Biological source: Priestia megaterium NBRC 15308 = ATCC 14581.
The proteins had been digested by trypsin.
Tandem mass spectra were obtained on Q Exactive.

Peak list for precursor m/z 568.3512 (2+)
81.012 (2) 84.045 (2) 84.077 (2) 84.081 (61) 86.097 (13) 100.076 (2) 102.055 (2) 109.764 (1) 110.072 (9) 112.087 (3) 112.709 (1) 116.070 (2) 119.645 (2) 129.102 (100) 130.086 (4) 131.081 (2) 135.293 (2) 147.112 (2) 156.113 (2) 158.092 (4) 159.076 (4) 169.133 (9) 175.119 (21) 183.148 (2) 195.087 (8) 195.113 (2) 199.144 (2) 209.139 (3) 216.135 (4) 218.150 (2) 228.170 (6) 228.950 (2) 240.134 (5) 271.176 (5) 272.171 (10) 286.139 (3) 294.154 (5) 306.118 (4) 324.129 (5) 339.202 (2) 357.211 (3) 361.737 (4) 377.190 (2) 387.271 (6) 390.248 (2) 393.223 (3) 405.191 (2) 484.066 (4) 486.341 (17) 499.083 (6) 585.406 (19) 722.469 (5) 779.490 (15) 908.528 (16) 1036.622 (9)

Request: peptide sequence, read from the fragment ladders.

A neutral mass of 1134.688 Da follows from the precursor at m/z 568.3512 with charge 2+.

y ladder, starting at 19.018 for water plus a proton, read from the C-terminus:
y1 175.119: +156.101 = R
y3 387.271: +212.152 = possibly L/I + V (order not shown)
y4 486.341: +99.070 = V
y5 585.406: +99.065 = V
y6 722.469: +137.063 = H
y7 779.490: +57.021 = G
y8 908.528: +129.038 = E
y9 1036.622: +128.094 = K
Final y -> MH+: 99.07 = V

b ions read from the N-terminal end; the starting point is a proton (1.007):
b2 228.170: +227.163 = possibly K + V (order not shown)
b3 357.211: +129.041 = E

Reading, N- to C-terminus: VKEGHVV<gap 212.152>R (unresolved stretches are given as masses).

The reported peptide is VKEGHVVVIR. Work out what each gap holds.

212.152: VI, 212.152 by calculation
Calculated mass 1134.687 Da; observed 1134.688 Da.

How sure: 0.99
Interpreted peaks: 84.081 -> imm K-NH3, 175.119 -> y1, 585.406 -> y5, 486.341 -> y4, 908.528 -> y8, 779.490 -> y7, 86.097 -> imm L/I, 1036.622 -> y9, 110.072 -> imm H, 228.170 -> b2, 387.271 -> y3, 324.129 -> internal EGH, 271.176 -> y2-NH3, 722.469 -> y6, 294.154 -> internal GHV, 361.737 -> y6 2+, 158.092 -> y1-NH3, 306.118 -> internal EGH-H2O, 357.211 -> b3, 393.223 -> internal GHVV, 112.087 -> imm R-NH3, 339.202 -> b3-H2O, 102.055 -> imm E, 390.248 -> y7 2+, 84.045 -> imm E-H2O